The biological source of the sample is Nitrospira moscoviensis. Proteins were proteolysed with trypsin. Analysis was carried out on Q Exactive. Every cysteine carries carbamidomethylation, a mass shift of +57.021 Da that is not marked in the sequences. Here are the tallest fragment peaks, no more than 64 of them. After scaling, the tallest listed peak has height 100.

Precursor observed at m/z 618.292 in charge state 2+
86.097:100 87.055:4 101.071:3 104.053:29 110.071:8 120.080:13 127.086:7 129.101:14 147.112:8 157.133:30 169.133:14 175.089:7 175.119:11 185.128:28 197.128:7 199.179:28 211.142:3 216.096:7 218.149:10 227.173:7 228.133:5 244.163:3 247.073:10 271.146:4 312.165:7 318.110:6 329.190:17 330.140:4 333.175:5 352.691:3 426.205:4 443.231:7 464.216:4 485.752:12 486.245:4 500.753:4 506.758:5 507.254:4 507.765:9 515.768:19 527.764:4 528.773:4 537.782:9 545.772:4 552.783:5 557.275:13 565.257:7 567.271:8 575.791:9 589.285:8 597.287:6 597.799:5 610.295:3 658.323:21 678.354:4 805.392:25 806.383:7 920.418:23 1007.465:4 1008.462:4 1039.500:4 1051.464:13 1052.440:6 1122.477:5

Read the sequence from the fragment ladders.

Precursor m/z 618.292 at 2+ works out to 1234.569 Da neutral mass.

y ladder, starting at 19.018 for water plus a proton, read from the C-terminus:
y1 175.119: +156.101 = R
y3 329.190: +154.071 = possibly G + P
y4 443.231: +114.041 = N
y5 557.275: +114.044 = N
y6 658.323: +101.048 = T
y7 805.392: +147.069 = F
y8 920.418: +115.026 = D
y9 1051.464: +131.046 = M
From the last y ion up to MH+: 184.11 = possibly A + L/I

Reading, N- to C-terminus: {184.11}MDFTNN{154.071}R (unresolved stretches are given as masses).

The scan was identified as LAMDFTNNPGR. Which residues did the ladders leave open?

184.11: LA, 184.121 by calculation
154.071: PG, 154.074 by calculation
Whole peptide: calculated 1234.576 Da, measured 1234.569.

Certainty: secure, 99%
Assigned peaks: 86.097 -> immonium L/I, 87.055 -> immonium N, 104.053 -> immonium M, 120.080 -> immonium F, 157.133 -> a2, 175.119 -> y1, 185.128 -> b2, 216.096 -> int(TN), 247.073 -> int(MD), 312.165 -> y3-NH3, 318.110 -> int(AMD), 329.190 -> y3, 330.140 -> int(TNN), 426.205 -> y4-NH3, 443.231 -> y4, 557.275 -> y5, 658.323 -> y6, 805.392 -> y7, 920.418 -> y8, 1051.464 -> y9, 1122.477 -> y10